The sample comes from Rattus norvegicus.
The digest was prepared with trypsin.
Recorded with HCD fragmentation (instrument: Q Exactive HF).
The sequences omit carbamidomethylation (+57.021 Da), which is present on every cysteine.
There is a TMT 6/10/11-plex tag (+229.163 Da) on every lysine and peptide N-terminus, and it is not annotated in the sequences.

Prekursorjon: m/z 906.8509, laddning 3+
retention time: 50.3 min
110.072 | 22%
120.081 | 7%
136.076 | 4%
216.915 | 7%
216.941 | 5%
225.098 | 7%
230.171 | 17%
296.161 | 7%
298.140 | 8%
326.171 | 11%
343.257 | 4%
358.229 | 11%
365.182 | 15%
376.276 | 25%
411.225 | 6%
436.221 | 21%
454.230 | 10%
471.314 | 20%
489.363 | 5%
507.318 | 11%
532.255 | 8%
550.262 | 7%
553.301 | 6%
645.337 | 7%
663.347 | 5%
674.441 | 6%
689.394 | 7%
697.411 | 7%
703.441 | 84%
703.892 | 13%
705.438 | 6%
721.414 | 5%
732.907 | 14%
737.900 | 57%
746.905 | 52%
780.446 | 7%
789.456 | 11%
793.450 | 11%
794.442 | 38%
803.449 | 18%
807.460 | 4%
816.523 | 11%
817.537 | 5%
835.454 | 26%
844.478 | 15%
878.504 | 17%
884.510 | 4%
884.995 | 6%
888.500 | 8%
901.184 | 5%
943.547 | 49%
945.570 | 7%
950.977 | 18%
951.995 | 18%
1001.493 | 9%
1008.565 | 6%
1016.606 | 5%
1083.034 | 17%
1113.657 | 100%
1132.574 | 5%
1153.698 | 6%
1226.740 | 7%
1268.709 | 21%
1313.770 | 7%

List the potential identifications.
QLPEFVPLDHSIPAEIPVMK 99%

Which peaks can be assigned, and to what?
ion	m/z
y1	376.276
y2	507.318
y4	703.441
y5	816.523
y6	945.570
y7	1016.606
y8	1113.657
y9	1226.740
y10	1313.770
y14++	888.500
b1	358.229
b2	471.314
b4	697.411
b5	844.478
b6	943.547
b8	1153.698
b9	1268.709
b11++	746.905
b12++	803.449
b16++	1008.565
b11-H2O++	737.900
b12-H2O++	794.442
precursor-NH3+++	901.184
internal HS	225.098
internal PAE	298.140
internal PLD	326.171
internal IPAE	411.225
internal PLDHS	550.262
internal PLDHSI	663.347
imm H	110.072
imm F	120.081
whole tag	230.171

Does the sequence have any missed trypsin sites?
No.

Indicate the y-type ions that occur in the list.
y1, y2, y4, y5, y6, y7, y8, y9, y10 and y14.